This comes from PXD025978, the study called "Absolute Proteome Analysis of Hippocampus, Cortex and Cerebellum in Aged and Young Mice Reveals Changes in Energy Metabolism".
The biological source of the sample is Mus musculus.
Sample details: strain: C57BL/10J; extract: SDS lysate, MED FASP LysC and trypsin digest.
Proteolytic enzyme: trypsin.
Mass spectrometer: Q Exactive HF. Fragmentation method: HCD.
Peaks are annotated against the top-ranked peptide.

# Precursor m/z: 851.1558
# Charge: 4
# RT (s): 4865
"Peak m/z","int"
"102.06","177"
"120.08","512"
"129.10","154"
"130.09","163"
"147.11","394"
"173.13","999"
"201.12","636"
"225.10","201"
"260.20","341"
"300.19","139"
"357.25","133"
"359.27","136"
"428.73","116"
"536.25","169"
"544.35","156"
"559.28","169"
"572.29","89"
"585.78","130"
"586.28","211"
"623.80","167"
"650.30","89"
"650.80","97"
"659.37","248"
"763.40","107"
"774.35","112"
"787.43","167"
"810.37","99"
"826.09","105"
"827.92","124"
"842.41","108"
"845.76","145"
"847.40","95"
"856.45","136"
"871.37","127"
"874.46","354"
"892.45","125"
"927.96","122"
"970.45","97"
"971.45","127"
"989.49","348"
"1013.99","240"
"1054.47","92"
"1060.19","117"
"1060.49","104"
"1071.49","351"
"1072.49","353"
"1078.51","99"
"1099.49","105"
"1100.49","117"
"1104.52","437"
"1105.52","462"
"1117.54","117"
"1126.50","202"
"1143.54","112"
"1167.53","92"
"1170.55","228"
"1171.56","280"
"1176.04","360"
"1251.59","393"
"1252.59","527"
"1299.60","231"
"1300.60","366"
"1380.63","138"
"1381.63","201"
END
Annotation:
m/z 147.11: y1 +K
m/z 260.20: y2 +L
m/z 357.25: y3 +P
m/z 763.40: y13(2+)
m/z 827.92: y14(2+) +E
m/z 892.45: y15(2+) +E
m/z 927.96: y16(2+) +A
m/z 1013.99: y18(2+) +GD
m/z 1078.51: y19(2+) +E
m/z 1105.52: y28(3+)
m/z 225.10: b2 +SH
m/z 856.45: b7
m/z 428.73: b7(2+)
m/z 559.28: b9(2+) +FN
m/z 623.80: b10(2+) +E
m/z 774.35: b13(2+) +EGD
m/z 129.10: y1-H2O
m/z 130.09: y1-NH3
m/z 102.06: E immonium
m/z 120.08: F immonium
Sequences that fit:
1. SHFRTLNFNEEGDAEEAMVDNWRPAQPLK | 90%
PTMs: none | Molecular formula: C148H221N43O48S | Monoisotopic mass: 3400.5895 Da | Share of listed intensity explained: 29% | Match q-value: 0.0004 | From protein: Carbonic anhydrase 2 (Ca2, P00920) | Location: 223-251 | Protein's organism: Mus musculus | Neutral mass: 3400.594 Da | Termini: one end was not made by the enzyme | Order taken from the database: F3-N7, F8-N9, G12-D13, A17-Q26